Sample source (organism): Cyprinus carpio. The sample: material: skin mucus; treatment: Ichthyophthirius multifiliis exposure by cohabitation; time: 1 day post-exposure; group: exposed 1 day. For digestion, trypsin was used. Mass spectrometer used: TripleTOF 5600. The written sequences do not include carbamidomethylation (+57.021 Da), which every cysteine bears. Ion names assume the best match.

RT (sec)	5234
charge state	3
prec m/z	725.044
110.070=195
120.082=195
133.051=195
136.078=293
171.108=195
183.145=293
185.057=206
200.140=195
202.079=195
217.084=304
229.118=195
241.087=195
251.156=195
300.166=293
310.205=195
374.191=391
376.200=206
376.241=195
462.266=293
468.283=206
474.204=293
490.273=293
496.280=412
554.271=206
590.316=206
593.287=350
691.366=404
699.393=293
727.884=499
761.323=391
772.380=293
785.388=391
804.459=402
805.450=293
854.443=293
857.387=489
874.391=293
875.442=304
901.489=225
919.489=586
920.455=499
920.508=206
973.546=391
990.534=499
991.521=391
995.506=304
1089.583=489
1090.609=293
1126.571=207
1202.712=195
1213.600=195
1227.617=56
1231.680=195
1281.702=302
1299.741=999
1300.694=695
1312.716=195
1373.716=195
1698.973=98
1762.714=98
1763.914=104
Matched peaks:
462.266  y4+
496.280  int PLVAD
590.316  y5+
691.366  y6+
761.323  b8+
804.459  y7+
857.387  b9-NH3+
901.489  y8-H2O+
919.489  y8+
990.534  y9+
1089.583  y10+
1281.702  y12-H2O+
1299.741  y12+
ID: QGGLGSM(ox)NIPLVADLTQSISR
Probability correct: 90%
PTMs: oxidation on M7 | Formula: C91H157N27O32S | Theoretical neutral mass: 2172.1209 Da | Matched intensity: 31% | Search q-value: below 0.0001 | Neutral mass: 2172.110 Da | Residues the ladder does not order: Q1-N8, P10-L11, S18-R21